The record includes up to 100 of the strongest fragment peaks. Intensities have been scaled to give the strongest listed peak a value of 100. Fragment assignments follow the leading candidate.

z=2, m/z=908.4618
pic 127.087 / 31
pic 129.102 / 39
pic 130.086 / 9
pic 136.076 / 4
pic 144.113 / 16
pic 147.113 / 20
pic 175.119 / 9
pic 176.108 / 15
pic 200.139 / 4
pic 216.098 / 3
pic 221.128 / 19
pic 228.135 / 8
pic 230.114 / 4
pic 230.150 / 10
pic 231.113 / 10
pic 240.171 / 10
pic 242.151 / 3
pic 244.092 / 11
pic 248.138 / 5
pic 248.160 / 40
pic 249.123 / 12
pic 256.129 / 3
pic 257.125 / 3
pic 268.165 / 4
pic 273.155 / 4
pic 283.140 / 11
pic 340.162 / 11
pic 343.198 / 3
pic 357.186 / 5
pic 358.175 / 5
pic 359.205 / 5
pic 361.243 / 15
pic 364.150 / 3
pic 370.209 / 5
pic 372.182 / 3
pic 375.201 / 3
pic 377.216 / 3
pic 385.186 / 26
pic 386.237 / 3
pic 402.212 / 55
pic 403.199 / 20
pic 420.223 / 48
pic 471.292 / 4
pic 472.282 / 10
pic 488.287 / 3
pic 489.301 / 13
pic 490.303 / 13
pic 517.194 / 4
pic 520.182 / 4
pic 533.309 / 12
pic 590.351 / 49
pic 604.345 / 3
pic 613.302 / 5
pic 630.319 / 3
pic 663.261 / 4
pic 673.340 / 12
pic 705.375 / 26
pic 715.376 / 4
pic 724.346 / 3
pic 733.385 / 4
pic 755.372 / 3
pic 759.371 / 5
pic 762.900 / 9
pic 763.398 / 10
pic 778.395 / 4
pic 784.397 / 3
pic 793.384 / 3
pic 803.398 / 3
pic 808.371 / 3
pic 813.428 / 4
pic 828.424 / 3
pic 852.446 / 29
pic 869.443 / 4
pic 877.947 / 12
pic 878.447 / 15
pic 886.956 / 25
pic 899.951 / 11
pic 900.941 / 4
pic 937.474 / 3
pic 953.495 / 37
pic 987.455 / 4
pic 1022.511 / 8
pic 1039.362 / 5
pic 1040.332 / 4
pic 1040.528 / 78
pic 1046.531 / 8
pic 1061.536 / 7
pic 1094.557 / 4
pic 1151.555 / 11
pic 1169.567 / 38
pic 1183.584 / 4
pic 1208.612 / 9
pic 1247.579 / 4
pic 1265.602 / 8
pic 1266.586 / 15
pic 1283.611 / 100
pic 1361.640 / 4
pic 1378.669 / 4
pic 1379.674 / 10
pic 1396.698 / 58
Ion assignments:
- 147.11: y1 +K
- 248.16: y2 +T
- 361.24: y3 +I
- 489.30: y4 +Q
- 590.35: y5 +T
- 705.38: y6 +D
- 852.45: y7 +F
- 953.50: y8 +T
- 1040.53: y9 +S
- 1169.57: y10 +E
- 1283.61: y11 +N
- 1396.70: y12 +L
- 762.90: y13++ +K
- 813.43: y14++ +T
- 420.22: b3 +(+43.01)-FTK
- 533.31: b4 +L
- 129.10: y1-H2O
- 130.09: y1-NH3
- 230.15: y2-H2O
- 471.29: y4-H2O
- 472.28: y4-NH3
- 1022.51: y9-H2O
- 1151.56: y10-H2O
- 1265.60: y11-H2O
- 1266.59: y11-NH3
- 1378.67: y12-H2O
- 1379.67: y12-NH3
- 402.21: b3-H2O
- 403.20: b3-NH3
- 630.32: b5-NH3
- 759.37: b6-NH3
- 899.95: prec-NH3++
- 200.14: internal LN-CO
- 216.10: internal NE-CO
- 221.13: internal TF-CO
- 228.14: internal LN
- 230.11: internal TQ
- 231.11: internal TF-H2O
- 242.15: internal QI
- 244.09: internal NE
- 249.12: internal TF
- 343.20: internal TQI
- 364.15: internal TFD
- 763.40: y13++ isotope
Potential peptides: {"(+43.01)-FTKLNESTFDTQITK": "moderate, 80%", "FTK(+43.01)LNESTFDTQITK": "very low, 20%"}
The site of the modification is ambiguous.
Source protein: DNA-dependent protein kinase catalytic subunit (PRKDC, P78527)
Residues: 1855-1869

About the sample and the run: Sample origin: Homo sapiens. Experimental condition: strain: LoVo. Digestion protease: trypsin. Method used for fragmentation: HCD.